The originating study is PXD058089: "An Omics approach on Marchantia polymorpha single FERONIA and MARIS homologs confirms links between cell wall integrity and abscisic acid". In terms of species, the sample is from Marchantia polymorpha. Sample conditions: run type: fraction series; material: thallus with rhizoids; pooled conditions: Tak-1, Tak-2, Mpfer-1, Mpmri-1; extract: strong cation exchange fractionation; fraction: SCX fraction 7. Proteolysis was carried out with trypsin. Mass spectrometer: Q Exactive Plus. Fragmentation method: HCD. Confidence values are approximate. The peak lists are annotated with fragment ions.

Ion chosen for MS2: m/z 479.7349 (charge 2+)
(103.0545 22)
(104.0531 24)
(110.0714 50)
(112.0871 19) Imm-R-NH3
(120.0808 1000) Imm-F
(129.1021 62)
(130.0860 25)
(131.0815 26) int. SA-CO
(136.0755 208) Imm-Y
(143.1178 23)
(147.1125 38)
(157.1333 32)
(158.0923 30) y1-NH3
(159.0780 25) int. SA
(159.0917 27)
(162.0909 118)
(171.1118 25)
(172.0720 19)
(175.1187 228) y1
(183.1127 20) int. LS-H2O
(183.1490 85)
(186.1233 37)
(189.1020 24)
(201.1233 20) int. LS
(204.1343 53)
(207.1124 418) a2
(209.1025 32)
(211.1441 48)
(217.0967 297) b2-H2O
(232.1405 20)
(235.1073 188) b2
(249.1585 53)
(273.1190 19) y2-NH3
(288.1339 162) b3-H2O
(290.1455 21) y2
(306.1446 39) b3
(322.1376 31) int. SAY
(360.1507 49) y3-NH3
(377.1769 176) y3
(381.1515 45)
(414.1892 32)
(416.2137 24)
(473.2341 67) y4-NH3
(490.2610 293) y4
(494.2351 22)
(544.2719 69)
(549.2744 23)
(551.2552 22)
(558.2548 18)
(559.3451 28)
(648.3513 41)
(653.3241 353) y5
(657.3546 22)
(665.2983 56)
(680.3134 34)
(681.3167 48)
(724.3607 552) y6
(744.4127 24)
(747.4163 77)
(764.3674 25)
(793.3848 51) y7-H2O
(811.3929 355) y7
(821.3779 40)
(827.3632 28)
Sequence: FSAYLSDR
How sure: 99%
Modified residues: none | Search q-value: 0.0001 | Protein: Aminopeptidase (AXG93_1193s1200, A0A176WNE6) | Precursor neutral mass: 957.455 Da | Order taken from the database: none